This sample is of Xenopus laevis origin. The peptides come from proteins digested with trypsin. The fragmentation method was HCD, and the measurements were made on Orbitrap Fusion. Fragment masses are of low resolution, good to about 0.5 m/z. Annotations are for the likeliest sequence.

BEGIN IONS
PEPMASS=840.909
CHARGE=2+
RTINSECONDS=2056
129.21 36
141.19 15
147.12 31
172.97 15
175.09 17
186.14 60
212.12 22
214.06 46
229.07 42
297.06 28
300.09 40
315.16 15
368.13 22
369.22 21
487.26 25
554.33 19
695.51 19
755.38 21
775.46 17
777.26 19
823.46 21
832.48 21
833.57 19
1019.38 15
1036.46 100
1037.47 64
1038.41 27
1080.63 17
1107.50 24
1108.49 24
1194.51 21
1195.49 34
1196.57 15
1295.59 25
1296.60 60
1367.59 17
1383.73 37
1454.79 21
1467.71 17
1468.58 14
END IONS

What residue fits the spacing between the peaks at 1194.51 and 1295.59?
The step is 101.08; threonine (T) has residue mass 101.05 and matches it.

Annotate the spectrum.
147.12: y1 +K | 755.38: y6 | 1036.46: y9 +PAL | 1107.50: y10 +A | 554.33: y10++ | 1194.51: y11 +S | 1295.59: y12 +T | 1467.71: y14 +TA | 214.06: b2 +NV | 315.16: b3 +T | 487.26: b5 +AT | 129.21: y1-H2O | 1019.38: y9-NH3 | 297.06: b3-H2O | 368.13: b4-H2O | 186.14: a2 | 1037.47: y9 iso1 | 1468.58: y14 iso1

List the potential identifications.
NVTATSAPALSDYNEK, very strong

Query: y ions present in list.
y1, y6, y9, y10, y11, y12 and y14.

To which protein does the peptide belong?
Occludin (ocln.L, A0A1L8I1V7), residues 309 to 324.